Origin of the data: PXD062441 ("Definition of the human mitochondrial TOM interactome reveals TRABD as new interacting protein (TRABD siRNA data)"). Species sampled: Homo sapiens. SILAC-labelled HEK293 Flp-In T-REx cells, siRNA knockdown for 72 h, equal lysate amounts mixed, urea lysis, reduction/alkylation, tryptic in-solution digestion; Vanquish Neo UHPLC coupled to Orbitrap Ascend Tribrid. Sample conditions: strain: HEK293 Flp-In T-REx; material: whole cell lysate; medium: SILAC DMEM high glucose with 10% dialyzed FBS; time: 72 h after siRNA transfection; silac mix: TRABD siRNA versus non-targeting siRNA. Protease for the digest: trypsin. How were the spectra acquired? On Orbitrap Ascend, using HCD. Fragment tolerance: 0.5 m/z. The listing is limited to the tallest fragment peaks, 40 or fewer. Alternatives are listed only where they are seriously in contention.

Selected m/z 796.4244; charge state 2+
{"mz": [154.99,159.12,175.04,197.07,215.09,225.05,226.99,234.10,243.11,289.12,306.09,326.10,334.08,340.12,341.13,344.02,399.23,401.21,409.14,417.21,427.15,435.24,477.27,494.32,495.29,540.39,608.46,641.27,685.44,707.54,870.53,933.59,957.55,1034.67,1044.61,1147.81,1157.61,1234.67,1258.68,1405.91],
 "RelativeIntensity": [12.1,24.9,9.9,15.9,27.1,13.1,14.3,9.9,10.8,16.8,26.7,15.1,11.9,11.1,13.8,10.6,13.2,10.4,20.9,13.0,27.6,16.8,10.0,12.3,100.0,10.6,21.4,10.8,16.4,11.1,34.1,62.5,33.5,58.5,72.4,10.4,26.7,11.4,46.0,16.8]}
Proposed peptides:
  ELDSITPEVLPGWK(+8)	near certain, 99%
Modifications: a heavy SILAC label on K14 | Elemental formula: C67[13C]6H114N14[15N]2O23 | Calculated monoisotopic mass: 1590.8385 Da | Mass error: -2.7 ppm | Backbone bonds with an ion: 9 of 13 | Species: Homo sapiens | Neutral mass: 1590.834 Da
Ion assignments: immonium W at 159.12, a2 at 215.09, b2-H2O at 225.05, b2 at 243.11, b3-H2O at 340.12, y2 at 341.13, a4 at 417.21, b4-H2O at 427.15, y4-H2O at 477.27, y4 at 495.29, b5-H2O at 540.39, y5 at 608.46, b6-H2O at 641.27, y6 at 707.54, y8 at 933.59, y9 at 1034.67, y10 at 1147.81, y11 at 1234.67